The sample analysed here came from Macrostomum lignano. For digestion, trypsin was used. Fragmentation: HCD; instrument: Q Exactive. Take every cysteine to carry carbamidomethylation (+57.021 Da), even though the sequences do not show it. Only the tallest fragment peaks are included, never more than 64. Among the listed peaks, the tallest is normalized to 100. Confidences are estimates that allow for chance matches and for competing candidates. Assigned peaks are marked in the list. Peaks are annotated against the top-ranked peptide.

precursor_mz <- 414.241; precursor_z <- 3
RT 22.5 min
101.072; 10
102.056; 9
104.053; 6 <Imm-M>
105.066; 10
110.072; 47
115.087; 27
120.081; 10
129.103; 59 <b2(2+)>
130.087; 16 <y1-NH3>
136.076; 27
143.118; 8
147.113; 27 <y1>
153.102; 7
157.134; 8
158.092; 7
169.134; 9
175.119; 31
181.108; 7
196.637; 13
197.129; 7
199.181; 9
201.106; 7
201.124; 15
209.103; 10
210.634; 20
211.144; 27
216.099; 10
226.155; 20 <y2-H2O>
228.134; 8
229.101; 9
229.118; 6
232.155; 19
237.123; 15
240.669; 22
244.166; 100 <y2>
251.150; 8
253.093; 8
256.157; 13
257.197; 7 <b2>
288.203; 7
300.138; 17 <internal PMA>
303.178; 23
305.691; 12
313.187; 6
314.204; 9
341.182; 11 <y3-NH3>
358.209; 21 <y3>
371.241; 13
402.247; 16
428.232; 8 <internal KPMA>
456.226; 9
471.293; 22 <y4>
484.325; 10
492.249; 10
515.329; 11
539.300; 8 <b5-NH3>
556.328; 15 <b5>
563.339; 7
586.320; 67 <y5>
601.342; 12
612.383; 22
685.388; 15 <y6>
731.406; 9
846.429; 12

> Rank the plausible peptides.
{"KKPMAVDLNPK": "99%"}

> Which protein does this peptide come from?
DHC_N1 domain-containing protein (A0A1I8HMD7), residues 2428 to 2438; number of other genes with the same peptide: 6.

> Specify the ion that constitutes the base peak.
m/z 244.166 = y2; the last 2 residues (PK), charge 1+.

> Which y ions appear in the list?
y1, y2, y3, y4, y5 and y6.